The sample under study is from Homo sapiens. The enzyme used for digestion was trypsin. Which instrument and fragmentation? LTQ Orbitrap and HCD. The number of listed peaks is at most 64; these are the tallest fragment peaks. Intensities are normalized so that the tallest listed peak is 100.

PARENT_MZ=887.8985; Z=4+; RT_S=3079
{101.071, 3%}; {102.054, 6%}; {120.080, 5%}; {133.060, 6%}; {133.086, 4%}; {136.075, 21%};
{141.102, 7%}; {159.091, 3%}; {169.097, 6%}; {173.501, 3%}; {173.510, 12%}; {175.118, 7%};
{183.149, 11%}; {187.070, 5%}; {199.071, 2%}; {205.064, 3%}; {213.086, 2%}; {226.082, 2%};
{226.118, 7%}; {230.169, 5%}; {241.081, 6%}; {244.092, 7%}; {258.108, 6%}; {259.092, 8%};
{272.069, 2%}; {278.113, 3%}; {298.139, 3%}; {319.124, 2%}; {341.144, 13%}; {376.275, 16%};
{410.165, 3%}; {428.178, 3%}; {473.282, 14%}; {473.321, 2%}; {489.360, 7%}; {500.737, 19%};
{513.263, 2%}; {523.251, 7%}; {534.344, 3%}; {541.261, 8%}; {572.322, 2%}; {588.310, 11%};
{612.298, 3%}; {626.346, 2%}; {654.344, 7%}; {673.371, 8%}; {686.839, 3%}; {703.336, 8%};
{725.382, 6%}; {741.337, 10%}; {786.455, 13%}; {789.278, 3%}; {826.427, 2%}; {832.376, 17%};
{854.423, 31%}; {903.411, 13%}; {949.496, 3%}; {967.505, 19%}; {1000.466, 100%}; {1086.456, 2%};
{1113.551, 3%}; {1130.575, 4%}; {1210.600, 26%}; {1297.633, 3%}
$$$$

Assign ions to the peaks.
mz,ion
175.118,y1 +R
473.282,y4 +NAI
588.310,y5 +D
703.336,y6 +D
832.376,y7 +E
903.411,y8 +A
1000.466,y9 +P
500.737,y9^2
1113.551,y10 +L
1210.600,y11 +P
1297.633,y12 +S
541.261,b5
654.344,b6 +I
725.382,b7 +A
854.423,b8 +E
967.505,b9 +I
1130.575,b10 +Y
523.251,b5-H2O
949.496,b9-H2O
183.149,a2
513.263,a5
626.346,a6
826.427,a8
141.102,int(PA-CO)
169.097,int(PA)
205.064,int(GM[Oxidation])
226.118,int(PQ)
241.081,int(EE-H2O)
244.092,int(QD)
258.108,int(EQ)
259.092,int(EE)
278.113,int(YN)
298.139,int(PAE)
341.144,int(PQD)
428.178,int(PQDS)
612.298,int(PQDSIA)
101.071,Imm-Q
102.054,Imm-E
136.075,Imm-Y

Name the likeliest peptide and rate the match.
IPQDSIAEIYNQC[Carbamidomethyl]EEQGM[Oxidation]ESPLPAEDDNAIR, probability 99%

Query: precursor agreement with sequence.
The calculated m/z comes out at 887.9003, for an error of -2.0 ppm.

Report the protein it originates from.
Nuclear pore complex protein Nup107 (NUP107, P57740), residues 715 to 745.

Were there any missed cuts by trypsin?
The peptide contains none.

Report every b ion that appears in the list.
b5, b6, b7, b8, b9 and b10.